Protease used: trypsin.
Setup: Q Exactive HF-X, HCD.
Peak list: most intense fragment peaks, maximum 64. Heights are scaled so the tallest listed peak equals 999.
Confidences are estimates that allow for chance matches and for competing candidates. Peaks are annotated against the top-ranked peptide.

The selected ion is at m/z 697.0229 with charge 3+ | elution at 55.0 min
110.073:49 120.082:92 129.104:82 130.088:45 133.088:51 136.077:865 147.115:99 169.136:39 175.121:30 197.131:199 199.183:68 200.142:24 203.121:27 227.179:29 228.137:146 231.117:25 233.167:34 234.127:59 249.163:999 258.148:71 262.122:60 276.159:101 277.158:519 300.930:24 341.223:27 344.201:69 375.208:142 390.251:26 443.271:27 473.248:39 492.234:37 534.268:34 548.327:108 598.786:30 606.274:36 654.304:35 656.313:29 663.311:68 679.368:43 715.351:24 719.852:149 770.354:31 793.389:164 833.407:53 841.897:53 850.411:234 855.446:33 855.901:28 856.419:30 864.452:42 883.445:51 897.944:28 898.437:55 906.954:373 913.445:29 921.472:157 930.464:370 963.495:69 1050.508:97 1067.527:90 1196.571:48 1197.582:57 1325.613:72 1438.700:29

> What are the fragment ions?
immonium H (110.073), immonium F (120.082), y1-H2O (129.104), y1-NH3 (130.088), immonium Y (136.077), y1 (147.115), int(LL-CO) (199.183), int(LN-CO) (200.142), int(LL) (227.179), int(LN) (228.137), int(NF-CO) (234.127), a2 (249.163), y2-H2O (258.148), int(NF) (262.122), y2 (276.159), b2 (277.158), int(LLN) (341.223), int(LNF) (375.208), y4 (492.234), y9(2+) (534.268), y10(2+) (598.786), y5 (606.274), y11-H2O(2+) (654.304), y11(2+) (663.311), y12(2+) (719.852), y13(2+) (793.389), y7 (833.407), y14-NH3(2+) (841.897), y14(2+) (850.411), y15-H2O(2+) (897.944), y15(2+) (906.954), y8-NH3 (913.445), y8 (930.464), y16(2+) (963.495), y9 (1067.527), y10 (1196.571), y10 iso1 (1197.582), y11 (1325.613), y12 (1438.700)

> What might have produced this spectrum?
YLLNFLEEHPNLNSEEK (confidence 0.99)

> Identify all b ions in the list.
b2.